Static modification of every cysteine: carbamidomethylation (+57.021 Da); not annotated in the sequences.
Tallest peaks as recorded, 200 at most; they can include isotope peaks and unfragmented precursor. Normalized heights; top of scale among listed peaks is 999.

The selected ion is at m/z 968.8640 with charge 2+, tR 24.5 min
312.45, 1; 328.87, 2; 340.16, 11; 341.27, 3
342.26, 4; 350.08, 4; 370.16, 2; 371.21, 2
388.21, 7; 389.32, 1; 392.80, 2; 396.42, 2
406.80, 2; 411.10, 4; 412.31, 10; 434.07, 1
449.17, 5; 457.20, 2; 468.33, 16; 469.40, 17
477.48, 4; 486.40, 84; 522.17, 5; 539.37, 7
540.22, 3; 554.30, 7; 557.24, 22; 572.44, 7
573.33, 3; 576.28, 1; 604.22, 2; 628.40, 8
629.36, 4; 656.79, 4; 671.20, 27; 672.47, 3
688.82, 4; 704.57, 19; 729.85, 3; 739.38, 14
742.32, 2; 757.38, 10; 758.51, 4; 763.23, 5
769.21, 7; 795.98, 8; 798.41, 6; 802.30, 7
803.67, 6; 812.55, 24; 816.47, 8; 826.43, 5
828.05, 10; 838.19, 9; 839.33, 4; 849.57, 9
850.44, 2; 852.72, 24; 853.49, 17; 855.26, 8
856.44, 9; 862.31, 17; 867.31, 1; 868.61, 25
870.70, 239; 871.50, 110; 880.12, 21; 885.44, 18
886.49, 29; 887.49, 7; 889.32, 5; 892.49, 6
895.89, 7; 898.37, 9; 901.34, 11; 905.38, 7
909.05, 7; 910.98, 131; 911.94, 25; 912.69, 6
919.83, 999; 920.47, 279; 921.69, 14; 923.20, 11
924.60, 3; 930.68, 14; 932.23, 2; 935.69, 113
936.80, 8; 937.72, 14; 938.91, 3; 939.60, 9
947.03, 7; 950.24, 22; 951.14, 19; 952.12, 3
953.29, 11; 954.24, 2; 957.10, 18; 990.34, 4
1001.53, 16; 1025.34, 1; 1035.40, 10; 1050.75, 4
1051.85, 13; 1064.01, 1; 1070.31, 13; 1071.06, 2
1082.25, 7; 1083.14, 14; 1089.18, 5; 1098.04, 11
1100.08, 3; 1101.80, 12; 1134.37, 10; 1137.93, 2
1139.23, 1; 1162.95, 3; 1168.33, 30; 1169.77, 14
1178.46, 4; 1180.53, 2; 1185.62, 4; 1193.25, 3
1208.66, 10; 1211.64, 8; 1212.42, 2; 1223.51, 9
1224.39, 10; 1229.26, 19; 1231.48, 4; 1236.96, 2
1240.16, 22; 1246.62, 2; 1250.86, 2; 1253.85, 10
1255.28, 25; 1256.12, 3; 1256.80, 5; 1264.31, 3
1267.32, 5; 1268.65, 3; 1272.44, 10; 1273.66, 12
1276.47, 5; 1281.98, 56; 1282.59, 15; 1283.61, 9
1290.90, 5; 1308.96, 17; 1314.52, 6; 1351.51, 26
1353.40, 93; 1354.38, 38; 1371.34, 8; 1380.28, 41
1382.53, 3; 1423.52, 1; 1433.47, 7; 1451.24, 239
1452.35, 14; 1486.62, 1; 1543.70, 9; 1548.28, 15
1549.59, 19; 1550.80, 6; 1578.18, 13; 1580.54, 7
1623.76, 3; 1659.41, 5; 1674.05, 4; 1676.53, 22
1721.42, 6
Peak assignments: y4 (486.40) | y5 (557.24) | y8 (886.49) | y10 (1168.33) | b12 (1380.28) | b13 (1451.24) | b15 (1676.53) | y8-H2O (868.61) | y15-H3PO4++ (812.55) | b7-H3PO4 (671.20) | b13-H3PO4 (1353.40) | precursor-H3PO4++ (919.83) | y8 iso1 (887.49) | b13-H3PO4 iso1 (1354.38) | b13 iso1 (1452.35)
Proposed peptide: SKGDS[Phospho]DVS[Phospho]DEEAAPQNK
Certainty: low, 50%
Also possible: S[Phospho]KGDSDVS[Phospho]DEEAAPQNK (low, 45%)
Localization is not certain.
Protein match: Zinc finger CCCH domain-containing protein 13 (Zc3h13, E9Q784)
Residues: 1086-1102
Observed mass: 1935.713 Da

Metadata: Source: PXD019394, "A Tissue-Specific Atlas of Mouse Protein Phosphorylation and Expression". The biological source of the sample is Mus musculus. Recorded for this sample: run type: fraction series; material: testis; extract: phosphopeptides, SCX-IMAC enrichment; fraction: 7. The protease here was trypsin. Setup: LTQ Orbitrap, CID. Fragment tolerance: 0.5 m/z.